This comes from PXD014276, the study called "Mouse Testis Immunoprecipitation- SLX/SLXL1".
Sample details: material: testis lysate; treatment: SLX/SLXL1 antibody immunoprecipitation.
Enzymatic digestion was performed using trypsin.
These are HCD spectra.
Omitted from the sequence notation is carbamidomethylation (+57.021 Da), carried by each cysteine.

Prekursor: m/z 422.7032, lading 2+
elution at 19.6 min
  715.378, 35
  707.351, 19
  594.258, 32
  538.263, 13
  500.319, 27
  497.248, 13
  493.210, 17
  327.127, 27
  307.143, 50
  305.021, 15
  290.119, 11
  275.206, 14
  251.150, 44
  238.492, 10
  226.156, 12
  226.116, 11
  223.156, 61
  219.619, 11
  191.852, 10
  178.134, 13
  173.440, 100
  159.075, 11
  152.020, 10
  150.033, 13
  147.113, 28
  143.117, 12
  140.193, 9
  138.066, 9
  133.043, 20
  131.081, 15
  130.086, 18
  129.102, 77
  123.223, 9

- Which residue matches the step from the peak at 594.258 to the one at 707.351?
  gap=113.093; residue=leucine or isoleucine (L/I); residue mass=113.084

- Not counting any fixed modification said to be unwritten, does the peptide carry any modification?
  No, there is none to report.

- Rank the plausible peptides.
  HLTGECK (almost certain)

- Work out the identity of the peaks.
  129.102  y1-H2O
130.086  y1-NH3
133.043  Imm-C(cam)
147.113  y1
223.156  a2
251.150  b2
290.119  y2-NH3
307.143  y2
493.210  y4
538.263  b5
594.258  y5
707.351  y6